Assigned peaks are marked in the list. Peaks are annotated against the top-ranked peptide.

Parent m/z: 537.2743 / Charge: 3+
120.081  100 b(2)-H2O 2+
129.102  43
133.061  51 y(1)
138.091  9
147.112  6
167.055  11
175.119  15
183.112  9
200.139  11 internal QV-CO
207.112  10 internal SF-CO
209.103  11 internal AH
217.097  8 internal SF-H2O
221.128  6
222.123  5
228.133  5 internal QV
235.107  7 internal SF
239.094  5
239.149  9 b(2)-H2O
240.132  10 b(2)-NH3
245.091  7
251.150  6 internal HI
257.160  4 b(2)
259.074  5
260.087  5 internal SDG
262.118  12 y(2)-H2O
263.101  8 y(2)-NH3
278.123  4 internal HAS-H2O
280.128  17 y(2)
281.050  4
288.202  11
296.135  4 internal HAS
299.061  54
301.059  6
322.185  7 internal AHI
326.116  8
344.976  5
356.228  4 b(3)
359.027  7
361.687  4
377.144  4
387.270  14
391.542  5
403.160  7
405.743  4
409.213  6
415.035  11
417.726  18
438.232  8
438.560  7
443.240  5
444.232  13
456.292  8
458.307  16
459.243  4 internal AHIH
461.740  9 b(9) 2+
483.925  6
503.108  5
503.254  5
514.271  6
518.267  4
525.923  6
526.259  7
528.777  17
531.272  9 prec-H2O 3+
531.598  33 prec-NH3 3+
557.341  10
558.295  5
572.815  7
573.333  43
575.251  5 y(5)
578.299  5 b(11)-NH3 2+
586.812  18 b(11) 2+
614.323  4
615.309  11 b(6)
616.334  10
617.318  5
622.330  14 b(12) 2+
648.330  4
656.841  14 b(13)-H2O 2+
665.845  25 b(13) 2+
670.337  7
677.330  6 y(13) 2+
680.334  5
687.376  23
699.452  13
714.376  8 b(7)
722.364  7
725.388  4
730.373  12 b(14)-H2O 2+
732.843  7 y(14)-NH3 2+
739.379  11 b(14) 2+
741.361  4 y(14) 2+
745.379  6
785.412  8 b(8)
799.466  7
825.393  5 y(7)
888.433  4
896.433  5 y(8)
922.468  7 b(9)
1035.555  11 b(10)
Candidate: KQVSDGVAHIHASFN (almost certain)
Molecular formula: C70H108N22O22
Theoretical neutral mass: 1608.8009 Da
Precursor error: +0.1 ppm
Matched intensity: 48%
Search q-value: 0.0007
Precursor neutral mass: 1608.801 Da
Residues the ladder does not order: S4-G6

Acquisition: Sample details: method: data-dependent acquisition. Digestion enzyme: trypsin. These are HCD spectra.